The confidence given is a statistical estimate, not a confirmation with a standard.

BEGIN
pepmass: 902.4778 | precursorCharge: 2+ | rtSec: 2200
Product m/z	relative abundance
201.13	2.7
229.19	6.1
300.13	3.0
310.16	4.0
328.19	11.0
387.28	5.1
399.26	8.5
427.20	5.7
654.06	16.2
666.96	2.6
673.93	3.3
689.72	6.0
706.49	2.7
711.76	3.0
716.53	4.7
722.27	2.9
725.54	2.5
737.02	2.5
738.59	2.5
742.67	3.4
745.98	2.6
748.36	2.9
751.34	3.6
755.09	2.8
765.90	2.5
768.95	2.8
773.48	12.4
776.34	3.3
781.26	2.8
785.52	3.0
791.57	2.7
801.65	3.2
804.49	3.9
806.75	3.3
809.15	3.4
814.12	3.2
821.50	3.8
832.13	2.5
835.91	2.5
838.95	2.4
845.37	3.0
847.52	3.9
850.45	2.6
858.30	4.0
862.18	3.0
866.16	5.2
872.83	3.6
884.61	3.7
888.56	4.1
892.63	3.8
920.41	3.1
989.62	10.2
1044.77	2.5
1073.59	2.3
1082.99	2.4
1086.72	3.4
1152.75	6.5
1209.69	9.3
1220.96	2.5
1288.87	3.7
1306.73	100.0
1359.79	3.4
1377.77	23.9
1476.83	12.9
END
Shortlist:
1) EVVVAPGYTDSALDVLR, high, 99%
Formula: C80H130N20O27
Error: -0.2 ppm
Matched intensity: 61%
Backbone bonds with an ion: 9 of 16
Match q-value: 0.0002
Neutral mass: 1802.941 Da
Residues the ladder does not order: E1-V2, T9-D10, S11-D14, V15-R17
Peak labels:
201.13 → a2
229.19 → b2
310.16 → b3-18
328.19 → b3
387.28 → y3
399.26 → a4
427.20 → b4
654.06 → y12(2+)
773.48 → y7
989.62 → y9
1152.75 → y10
1209.69 → y11
1306.73 → y12
1359.79 → y13-18
1377.77 → y13
1476.83 → y14

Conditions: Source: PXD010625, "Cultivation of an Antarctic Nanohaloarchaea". Sample conditions: run type: fraction series; organism: Candidatus Nanohaloarchaeum antarcticus with Halorubrum lacusprofundi (enrichment co-culture); material: cells (whole cell protein extract); extract: SDS-PAGE gel slice, in-gel trypsin digest; fraction: gel slice 95-175 kDa. Proteins were digested with trypsin. Note that the instrument was Orbitrap Fusion Lumos. The fragment scans are low resolution (about ±0.5 m/z).